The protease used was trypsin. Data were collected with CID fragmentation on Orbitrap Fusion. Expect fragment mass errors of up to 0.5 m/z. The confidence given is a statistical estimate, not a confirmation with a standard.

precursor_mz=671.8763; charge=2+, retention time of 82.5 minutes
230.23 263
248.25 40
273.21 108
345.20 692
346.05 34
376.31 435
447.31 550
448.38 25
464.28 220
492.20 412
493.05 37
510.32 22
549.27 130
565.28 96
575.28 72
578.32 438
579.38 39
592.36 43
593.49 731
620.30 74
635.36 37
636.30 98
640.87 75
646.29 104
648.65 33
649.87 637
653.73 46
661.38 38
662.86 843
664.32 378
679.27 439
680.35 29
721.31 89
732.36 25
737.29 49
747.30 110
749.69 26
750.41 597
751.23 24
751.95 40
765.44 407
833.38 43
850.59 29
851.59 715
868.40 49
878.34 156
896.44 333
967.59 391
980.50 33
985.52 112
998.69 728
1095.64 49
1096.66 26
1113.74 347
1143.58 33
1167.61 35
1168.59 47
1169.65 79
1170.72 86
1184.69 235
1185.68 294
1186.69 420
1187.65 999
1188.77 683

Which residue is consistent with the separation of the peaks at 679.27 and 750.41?
The separation is 71.14, consistent with alanine (A) at residue mass 71.04.

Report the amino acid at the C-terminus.
That is lysine (K).

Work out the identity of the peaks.
ion	m/z
y1 +K(+229.16)	376.31
y2 +A	447.31
y3 +M	578.32
y4 +T	679.27
y5 +A	750.41
y6 +T	851.59
y7 +F	998.69
b1 +(+229.16)-D	345.20
b2 +F	492.20
b3 +T	593.49
b4 +A	664.32
b5 +T	765.44
b6 +M	896.44
b7 +A	967.59
y4-H2O	661.38
y5-H2O	732.36
y6-H2O	833.38
y7-H2O	980.50
b3-H2O	575.28
b4-H2O	646.29
b5-H2O	747.30
b6-H2O	878.34
a2	464.28
a3	565.28
a4	636.30
a6	868.40
p-H2O^2	662.86
y2+i	448.38
b2+i	493.05
y3+i	579.38
y4+i	680.35
y5+i	751.23

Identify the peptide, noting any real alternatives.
{"(+229.16)-DFTATMAK(+229.16)": "very high, 99%"}

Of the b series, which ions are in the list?
b1, b2, b3, b4, b5, b6 and b7.

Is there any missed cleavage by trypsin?
No, none.